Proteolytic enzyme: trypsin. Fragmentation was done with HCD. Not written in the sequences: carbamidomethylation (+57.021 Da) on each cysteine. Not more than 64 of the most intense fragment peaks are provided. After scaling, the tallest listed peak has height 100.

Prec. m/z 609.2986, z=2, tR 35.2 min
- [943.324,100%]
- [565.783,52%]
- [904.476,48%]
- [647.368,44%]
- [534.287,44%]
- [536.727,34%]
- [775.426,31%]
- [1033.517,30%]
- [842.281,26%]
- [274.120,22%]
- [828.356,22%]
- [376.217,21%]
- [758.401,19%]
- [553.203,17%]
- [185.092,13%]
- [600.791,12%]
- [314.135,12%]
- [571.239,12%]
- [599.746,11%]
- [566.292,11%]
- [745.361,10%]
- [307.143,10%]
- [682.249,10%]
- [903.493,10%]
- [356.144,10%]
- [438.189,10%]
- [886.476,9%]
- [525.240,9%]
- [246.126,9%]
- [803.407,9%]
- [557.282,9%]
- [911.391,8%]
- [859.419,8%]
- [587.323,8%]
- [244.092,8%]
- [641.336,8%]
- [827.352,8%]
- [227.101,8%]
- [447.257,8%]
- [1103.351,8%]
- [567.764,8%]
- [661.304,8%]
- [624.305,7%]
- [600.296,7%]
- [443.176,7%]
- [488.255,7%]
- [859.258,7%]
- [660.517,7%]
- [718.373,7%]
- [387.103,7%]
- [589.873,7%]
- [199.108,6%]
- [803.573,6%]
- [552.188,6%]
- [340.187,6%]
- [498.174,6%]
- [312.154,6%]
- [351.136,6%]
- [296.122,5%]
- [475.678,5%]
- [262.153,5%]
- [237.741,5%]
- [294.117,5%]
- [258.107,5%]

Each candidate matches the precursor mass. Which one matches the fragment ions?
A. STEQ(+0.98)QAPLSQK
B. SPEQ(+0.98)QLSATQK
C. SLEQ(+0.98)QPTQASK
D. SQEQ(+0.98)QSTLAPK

B, peptide SPEQ(+0.98)QLSATQK. Ion types: b and y; matched: 1 for A, 12 for B, 2 for C and 1 for D.

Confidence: fairly confident
Peak labels: 376.217 y(3) | 447.257 y(4) | 534.287 y(5) | 647.368 y(6) | 775.426 y(7) | 904.476 y(8) | 1033.517 y(9) | 565.783 y(10)++ | 185.092 b(2) | 314.135 b(3) | 443.176 b(4) | 571.239 b(5) | 758.401 y(7)-NH3 | 886.476 y(8)-H2O | 557.282 y(10)-NH3++ | 296.122 b(3)-H2O | 600.296 parent-H2O++ | 600.791 parent-NH3++ | 199.108 int PE-CO | 227.101 int PE | 258.107 int Q(+0.98)Q | 356.144 int PEQ(+0.98)